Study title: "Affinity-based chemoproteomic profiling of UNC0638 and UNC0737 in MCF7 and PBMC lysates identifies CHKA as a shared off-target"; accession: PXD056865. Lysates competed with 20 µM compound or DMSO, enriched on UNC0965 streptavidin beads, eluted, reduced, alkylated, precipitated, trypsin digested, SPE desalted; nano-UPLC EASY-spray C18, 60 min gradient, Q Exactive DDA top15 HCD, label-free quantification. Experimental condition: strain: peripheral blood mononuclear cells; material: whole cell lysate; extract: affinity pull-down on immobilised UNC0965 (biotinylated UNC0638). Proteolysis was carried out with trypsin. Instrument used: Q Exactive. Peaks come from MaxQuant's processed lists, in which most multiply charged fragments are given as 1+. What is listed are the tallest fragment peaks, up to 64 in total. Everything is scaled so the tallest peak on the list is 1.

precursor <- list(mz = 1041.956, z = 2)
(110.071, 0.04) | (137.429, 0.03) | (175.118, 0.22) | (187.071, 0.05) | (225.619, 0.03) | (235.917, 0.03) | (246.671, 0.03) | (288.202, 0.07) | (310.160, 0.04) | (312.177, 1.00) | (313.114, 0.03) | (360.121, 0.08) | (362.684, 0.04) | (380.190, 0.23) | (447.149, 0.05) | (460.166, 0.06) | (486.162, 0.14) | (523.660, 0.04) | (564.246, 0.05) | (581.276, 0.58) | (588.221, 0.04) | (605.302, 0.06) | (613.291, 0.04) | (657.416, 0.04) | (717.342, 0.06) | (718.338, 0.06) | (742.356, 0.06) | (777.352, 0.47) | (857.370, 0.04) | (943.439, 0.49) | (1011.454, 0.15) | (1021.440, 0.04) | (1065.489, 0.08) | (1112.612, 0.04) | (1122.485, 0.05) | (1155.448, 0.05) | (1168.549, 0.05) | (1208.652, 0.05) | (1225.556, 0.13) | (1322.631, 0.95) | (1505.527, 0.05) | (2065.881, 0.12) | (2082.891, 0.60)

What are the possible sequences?
- (+42.01)-MEGSGEQPGPQPQHPGDHR (high, 99%)

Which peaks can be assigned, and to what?
175.118 y1 | 312.177 y2 | 581.276 y5 | 718.338 y6 | 943.439 y8 | 1168.549 y10 | 613.291 y11²⁺ | 1322.631 y12 | 360.121 b3 | 447.149 b4 | 564.246 y5-NH3 | 717.342 y13-NH3²⁺ | 486.162 b5-H2O | 2082.891 precursor | 187.071 int. EG | 380.190 int. QPGP | 605.302 int. PGPQPQ | 110.071 H immonium

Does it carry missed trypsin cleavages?
None.

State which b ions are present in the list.
b3 and b4.

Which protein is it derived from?
tRNA (adenine(58)-N(1))-methyltransferase non-catalytic subunit TRM6 (TRMT6, Q9UJA5), residues 1 to 19.